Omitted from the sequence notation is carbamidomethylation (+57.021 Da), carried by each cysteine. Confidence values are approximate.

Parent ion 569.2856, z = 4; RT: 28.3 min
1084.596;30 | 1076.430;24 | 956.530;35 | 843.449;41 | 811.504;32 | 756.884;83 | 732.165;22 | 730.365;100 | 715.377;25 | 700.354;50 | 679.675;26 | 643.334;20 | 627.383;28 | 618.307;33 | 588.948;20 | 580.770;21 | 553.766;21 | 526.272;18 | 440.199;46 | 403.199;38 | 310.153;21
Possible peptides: {"THAISHDAGYHQLISHW(+31.99)LR": "35%"}
Observed mass: 2273.113 Da
Labelled peaks: 310.153 is b3; 440.199 is b12+++; 588.948 is y14+++; 643.334 is y4; 730.365 is y5; 756.884 is y12++; 843.449 is y6; 956.530 is y7; 1084.596 is y8

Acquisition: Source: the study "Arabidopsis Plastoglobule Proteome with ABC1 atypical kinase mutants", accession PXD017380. The sample was taken from Arabidopsis thaliana. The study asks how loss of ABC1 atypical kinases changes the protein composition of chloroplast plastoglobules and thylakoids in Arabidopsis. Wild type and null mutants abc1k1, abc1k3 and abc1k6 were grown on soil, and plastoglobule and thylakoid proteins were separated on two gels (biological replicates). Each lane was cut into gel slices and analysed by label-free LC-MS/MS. Sample details: strain: Col-0; time: 2.5 weeks growth; medium: soil, 16 hour photoperiod. Proteins were subjected to digestion with trypsin. MS/MS acquired on Q Exactive.